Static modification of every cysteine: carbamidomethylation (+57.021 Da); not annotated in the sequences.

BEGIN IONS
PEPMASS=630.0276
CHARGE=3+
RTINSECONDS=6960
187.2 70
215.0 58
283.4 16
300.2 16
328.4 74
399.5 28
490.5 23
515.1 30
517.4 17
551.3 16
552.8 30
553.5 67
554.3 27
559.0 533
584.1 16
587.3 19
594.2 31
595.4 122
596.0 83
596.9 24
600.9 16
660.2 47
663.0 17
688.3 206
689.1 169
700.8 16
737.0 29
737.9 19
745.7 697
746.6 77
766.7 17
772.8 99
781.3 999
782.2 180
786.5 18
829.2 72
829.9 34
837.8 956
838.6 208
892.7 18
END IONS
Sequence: DVIANGQ(deam)PLGRIVFKLF [0.55]; alternatively DVIAN(deam)GQPLGRIVFKLF [0.40]
Localization is not certain.
Source protein: Peptidyl-prolyl cis-trans isomerase (ppi1, P18253); Protein's organism: Schizosaccharomyces pombe
Matched peaks, taking the likeliest candidate: 187.2 = a2 | 215.0 = b2 | 328.4 = b3 | 399.5 = b4 | 490.5 = y8^2+ | 559.0 = y15^3+ | 595.4 = y10^2+ | 660.2 = y11^2+ | 688.3 = y12^2+ | 745.7 = y13^2+ | 772.8 = y14-NH3^2+ | 781.3 = y14^2+ | 837.8 = y15^2+

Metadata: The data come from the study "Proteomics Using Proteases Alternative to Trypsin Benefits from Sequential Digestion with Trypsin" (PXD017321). The sample derives from Schizosaccharomyces pombe OY26. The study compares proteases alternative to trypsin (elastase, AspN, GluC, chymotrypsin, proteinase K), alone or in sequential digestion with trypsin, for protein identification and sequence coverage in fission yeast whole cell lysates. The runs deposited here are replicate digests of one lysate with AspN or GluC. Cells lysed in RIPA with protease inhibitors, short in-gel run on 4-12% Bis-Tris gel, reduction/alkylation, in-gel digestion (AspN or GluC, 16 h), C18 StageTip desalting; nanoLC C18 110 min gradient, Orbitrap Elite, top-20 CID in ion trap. Conditions of this sample: strain: oy26; material: whole cell lysate; extract: in-gel digest with AspN. The proteins underwent Asp-N digestion. Spectra were recorded on LTQ Orbitrap Elite using CID fragmentation. Expect fragment mass errors of up to 0.5 m/z.